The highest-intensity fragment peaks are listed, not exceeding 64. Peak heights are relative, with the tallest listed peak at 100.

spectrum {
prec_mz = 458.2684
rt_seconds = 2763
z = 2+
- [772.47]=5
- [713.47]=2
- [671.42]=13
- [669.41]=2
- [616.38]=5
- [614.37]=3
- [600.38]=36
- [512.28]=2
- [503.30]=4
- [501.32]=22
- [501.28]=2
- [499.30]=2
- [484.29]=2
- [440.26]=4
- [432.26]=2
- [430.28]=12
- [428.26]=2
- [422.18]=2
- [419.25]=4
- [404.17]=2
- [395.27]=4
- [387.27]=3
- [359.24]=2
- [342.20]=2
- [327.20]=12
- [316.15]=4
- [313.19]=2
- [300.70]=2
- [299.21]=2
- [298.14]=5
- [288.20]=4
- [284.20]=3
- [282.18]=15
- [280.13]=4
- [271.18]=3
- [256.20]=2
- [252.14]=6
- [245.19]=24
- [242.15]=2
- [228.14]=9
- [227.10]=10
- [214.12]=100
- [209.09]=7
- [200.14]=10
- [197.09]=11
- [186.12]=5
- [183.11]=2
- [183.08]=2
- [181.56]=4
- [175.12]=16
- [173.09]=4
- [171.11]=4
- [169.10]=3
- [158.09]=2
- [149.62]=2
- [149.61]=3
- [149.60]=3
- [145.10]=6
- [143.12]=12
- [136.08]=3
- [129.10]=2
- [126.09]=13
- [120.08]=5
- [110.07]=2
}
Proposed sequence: (ac)-TTAVNVIR - 90%
Elemental formula: C39H70N12O13 | Theoretical neutral mass: 914.5185 Da | Precursor mass error: +4.1 ppm | Backbone bonds with an ion: 7 of 7 | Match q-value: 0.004 | Protein: Multifunctional protein URA2 (URA2, P07259) | Protein positions: 693-700 | Protein's organism: Saccharomyces cerevisiae | Order taken from the database: none
Peak identities: y5 at 600.38 | y4 at 501.32 | y1 at 175.12 | y6 at 671.42 | int. NVI at 327.20 | b2-H2O at 227.10 | y7 at 772.47 | b3-H2O at 298.14 | b3 at 316.15 | y2 at 288.20 | y2-NH3 at 271.18 | y3 at 387.27 | int. VNV at 313.19 | y1-NH3 at 158.09 | y5++ at 300.70 | y4-NH3 at 484.29

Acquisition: Taxonomy: Saccharomyces cerevisiae. Sample details: material: cells; medium: medium lacking leucine and uracil. Digestion: trypsin. Spectra were recorded on Orbitrap Eclipse using HCD fragmentation.